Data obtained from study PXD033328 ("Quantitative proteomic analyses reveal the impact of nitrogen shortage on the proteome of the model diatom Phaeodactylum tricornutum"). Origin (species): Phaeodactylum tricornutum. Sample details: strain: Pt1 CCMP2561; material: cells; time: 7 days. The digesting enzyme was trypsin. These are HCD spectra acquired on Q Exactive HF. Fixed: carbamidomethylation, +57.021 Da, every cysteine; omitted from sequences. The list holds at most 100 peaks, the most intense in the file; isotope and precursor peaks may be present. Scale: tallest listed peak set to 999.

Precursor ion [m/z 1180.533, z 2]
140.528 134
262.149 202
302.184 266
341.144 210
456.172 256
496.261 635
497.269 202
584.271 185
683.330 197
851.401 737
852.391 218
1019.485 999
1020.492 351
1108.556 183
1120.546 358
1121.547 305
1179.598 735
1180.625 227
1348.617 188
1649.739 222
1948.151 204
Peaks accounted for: 262.149 y2 +SR; 496.261 y4 +PH; 851.401 y7 +PEE; 1019.485 y9 +PA; 1120.546 y10 +T; 1649.739 y15; 341.144 internal PNE; 456.172 internal PNED; 1020.492 y9 iso1; 1121.547 y10 iso1
Putative peptide: VPNEDGVGEDVETPAPEEPHSR, 90%
Mods: none
Calculated monoisotopic mass: 2359.0564 Da
Share of listed intensity explained: 61%
Bond coverage: 6 of 21
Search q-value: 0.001
Protein's organism: Phaeodactylum tricornutum
Neutral mass: 2359.051 Da